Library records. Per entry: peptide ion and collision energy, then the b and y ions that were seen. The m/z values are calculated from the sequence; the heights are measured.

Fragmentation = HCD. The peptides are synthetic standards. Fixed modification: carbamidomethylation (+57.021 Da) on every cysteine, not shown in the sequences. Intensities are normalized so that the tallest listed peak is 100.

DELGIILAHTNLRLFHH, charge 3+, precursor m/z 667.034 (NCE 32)
156.077 73 y(1)
245.077 100 b(2)
293.136 8 y(2)
358.161 15 b(3)
415.182 52 b(4)
440.204 2 y(3)
519.286 5 y(8)++
528.266 16 b(5)
553.288 2 y(4)
587.815 28 y(9)++
623.334 42 y(10)++
641.350 3 b(6)
679.876 55 y(11)++
709.389 3 y(5)
736.418 86 y(12)++
792.960 21 y(13)++
821.470 95 y(14)++
822.473 20 y(6)
853.983 2 b(15)++
878.012 38 y(15)++
922.513 6 b(16)++
936.516 6 y(7)
1037.564 14 y(8)
1174.623 8 y(9)
1245.660 4 y(10)
1358.744 2 y(11)

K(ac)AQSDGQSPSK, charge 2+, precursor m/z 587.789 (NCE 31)
242.150 89 b(2)
331.198 51 y(3)
370.208 26 b(3)
418.230 40 y(4)
603.310 31 y(6)
718.337 34 y(7)
805.369 78 y(8)
933.427 100 y(9)
1004.464 64 y(10)

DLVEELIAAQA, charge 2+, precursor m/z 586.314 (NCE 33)
218.114 34 y(2)
229.118 100 b(2)
289.151 12 y(3)
328.187 23 b(3)
360.188 11 y(4)
457.229 10 b(4)
473.272 5 y(5)
586.272 26 b(5)
699.356 37 b(6)
812.440 17 b(7)
883.477 13 b(8)
954.514 1 b(9)

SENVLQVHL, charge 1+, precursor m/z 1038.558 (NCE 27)
217.082 5 b(2)
269.161 100 y(2)
331.125 28 b(3)
368.229 54 y(3)
430.193 75 b(4)
496.288 40 y(4)
543.277 57 b(5)
609.372 39 y(5)
671.336 65 b(6)
708.440 6 y(6)
770.404 84 b(7)
822.483 15 y(7)
907.463 91 b(8)

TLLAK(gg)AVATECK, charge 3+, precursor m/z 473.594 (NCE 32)
147.113 13 y(1)
215.139 67 b(2)
304.639 1 y(5)++
307.143 61 y(2)
328.223 11 b(3)
399.260 3 b(4)
436.186 15 y(3)
510.761 25 y(8)++
537.234 48 y(4)
546.279 14 y(9)++
602.821 11 y(10)++
608.271 100 y(5)
641.398 2 b(5)
707.339 49 y(6)
712.435 6 b(6)
778.376 71 y(7)
1020.514 13 y(8)
1091.551 6 y(9)

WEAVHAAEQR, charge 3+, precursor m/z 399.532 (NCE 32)
175.119 16 y(1)
303.178 48 y(2)
312.150 1 b(5)++
316.129 3 b(2)
347.669 2 b(6)++
356.180 84 y(6)++
387.166 2 b(3)
405.714 10 y(7)++
432.220 15 y(3)
486.235 3 b(4)
503.257 58 y(4)
505.754 11 y(9)++
574.294 100 y(5)
694.331 2 b(6)
711.353 36 y(6)
810.422 4 y(7)

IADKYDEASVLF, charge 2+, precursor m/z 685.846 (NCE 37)
166.086 94 y(1)
185.128 32 b(2)
279.170 100 y(2)
300.155 19 b(3)
418.195 8 b(7)++
428.250 23 b(4)
453.714 7 b(8)++
497.230 5 b(9)++
591.314 26 b(5)
629.304 2 y(11)++
706.341 34 b(6)
835.383 33 b(7)
906.420 29 b(8)
993.452 44 b(9)
1092.521 9 b(10)

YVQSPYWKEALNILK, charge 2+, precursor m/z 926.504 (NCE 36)
147.113 73 y(1)
260.197 86 y(2)
263.139 100 b(2)
373.281 20 y(3)
391.198 83 b(3)
478.230 25 b(4)
487.324 31 y(4)
600.408 16 y(5)
671.445 41 y(6)
687.893 30 y(11)++
731.409 5 y(12)++
800.488 55 y(7)
924.425 6 b(7)
928.583 59 y(8)
1114.662 45 y(9)
1181.563 8 b(9)
1252.600 20 b(10)
1277.725 15 y(10)
1374.778 63 y(11)
1461.810 29 y(12)
1479.727 7 b(12)

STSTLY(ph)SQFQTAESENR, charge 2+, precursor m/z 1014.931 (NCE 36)
175.119 28 y(1)
189.087 38 b(2)
289.162 46 y(2)
418.204 15 y(3)
490.251 6 b(5)
505.237 74 y(4)
634.279 25 y(5)
705.316 47 y(6)
806.364 77 y(7)
934.422 55 y(8)
1081.491 84 y(9)
1209.549 33 y(10)
1296.582 100 y(11)
1539.611 28 y(12)

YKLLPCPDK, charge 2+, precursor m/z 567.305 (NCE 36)
147.113 8 y(1)
262.140 7 y(2)
292.166 22 b(2)
359.193 86 y(3)
405.250 18 b(3)
485.773 4 y(8)++
518.334 5 b(4)
519.223 17 y(4)
616.276 100 y(5)
729.360 29 y(6)
842.444 31 y(7)
970.539 3 y(8)

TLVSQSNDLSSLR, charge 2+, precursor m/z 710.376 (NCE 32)
175.119 11 y(1)
215.139 100 b(2)
288.203 3 y(2)
314.207 14 b(3)
375.235 7 y(3)
401.239 5 b(4)
462.267 17 y(4)
510.259 2 y(9)++
553.775 2 y(10)++
575.351 20 y(5)
603.310 2 y(11)++
616.330 2 b(6)
690.378 10 y(6)
804.421 19 y(7)
891.453 59 y(8)
1019.512 20 y(9)
1106.544 97 y(10)
1205.612 36 y(11)

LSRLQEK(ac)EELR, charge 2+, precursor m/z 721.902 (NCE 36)
175.119 78 y(1)
201.123 7 b(2)
288.203 91 y(2)
357.224 28 b(3)
417.246 20 y(3)
449.261 7 b(7)++
513.783 7 b(8)++
546.288 17 y(4)
578.304 6 b(9)++
598.367 9 b(5)
621.844 16 y(9)++
665.360 7 y(10)++
716.394 41 y(5)
727.410 43 b(6)
845.436 39 y(6)
897.515 23 b(7)
973.495 59 y(7)
1026.558 56 b(8)
1086.579 78 y(8)
1155.600 100 b(9)
1268.684 8 b(10)

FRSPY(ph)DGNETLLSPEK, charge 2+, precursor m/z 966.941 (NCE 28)
147.113 10 y(1)
276.155 4 y(2)
304.177 18 b(2)
373.208 100 y(3)
391.209 36 b(3)
460.240 57 y(4)
573.324 14 y(5)
573.716 3 b(9)++
624.240 7 b(10)++
787.456 8 y(7)
846.318 32 b(6)
1087.563 29 y(10)
1360.557 10 b(11)
1473.641 24 b(12)
1542.672 58 y(13)
1560.673 12 b(13)
1629.704 5 y(14)